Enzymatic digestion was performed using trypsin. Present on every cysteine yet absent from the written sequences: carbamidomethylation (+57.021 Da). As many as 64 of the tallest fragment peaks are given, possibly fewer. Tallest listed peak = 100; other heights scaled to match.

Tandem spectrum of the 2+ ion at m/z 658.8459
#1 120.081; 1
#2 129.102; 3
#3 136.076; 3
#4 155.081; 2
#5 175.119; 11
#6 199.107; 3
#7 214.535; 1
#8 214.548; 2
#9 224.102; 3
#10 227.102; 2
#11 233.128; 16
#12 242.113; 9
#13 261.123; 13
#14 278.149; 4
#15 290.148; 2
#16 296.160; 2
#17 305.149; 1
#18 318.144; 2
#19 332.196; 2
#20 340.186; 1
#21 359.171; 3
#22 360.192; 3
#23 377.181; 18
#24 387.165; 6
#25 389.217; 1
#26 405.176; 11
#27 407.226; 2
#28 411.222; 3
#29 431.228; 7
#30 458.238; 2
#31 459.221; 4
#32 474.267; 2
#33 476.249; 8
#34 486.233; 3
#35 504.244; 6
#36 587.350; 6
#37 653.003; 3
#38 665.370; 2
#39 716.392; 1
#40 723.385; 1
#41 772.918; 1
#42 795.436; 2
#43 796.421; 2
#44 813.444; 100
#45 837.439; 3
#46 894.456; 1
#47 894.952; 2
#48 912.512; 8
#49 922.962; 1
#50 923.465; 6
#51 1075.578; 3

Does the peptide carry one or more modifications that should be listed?
No, there is none to report.

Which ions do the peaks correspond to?
175.12 -> y1 +R, 290.15 -> y2 +D, 474.27 -> y4 +AI, 587.35 -> y5 +I, 716.39 -> y6 +E, 813.44 -> y7 +P, 407.23 -> y7 2+, 912.51 -> y8 +V, 1075.58 -> y9 +Y, 242.11 -> b3 +SGP, 405.18 -> b4 +Y, 504.24 -> b5 +V, 795.44 -> y7-H2O, 796.42 -> y7-NH3, 224.10 -> b3-H2O, 387.17 -> b4-H2O, 486.23 -> b5-H2O, 377.18 -> a4, 476.25 -> a5, 155.08 -> internal-GP, 199.11 -> internal-PE-CO, 227.10 -> internal-PE, 233.13 -> internal-PY-CO, 261.12 -> internal-PY, 318.14 -> internal-GPY, 340.19 -> internal-PEI, 360.19 -> internal-PYV, 411.22 -> internal-PEIA, 136.08 -> imm Y

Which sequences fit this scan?
SGPYVPEIAIDR 99%

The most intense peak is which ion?
The m/z 813.444 peak is y7, meaning the last 7 residues (PEIAIDR), charge 1+.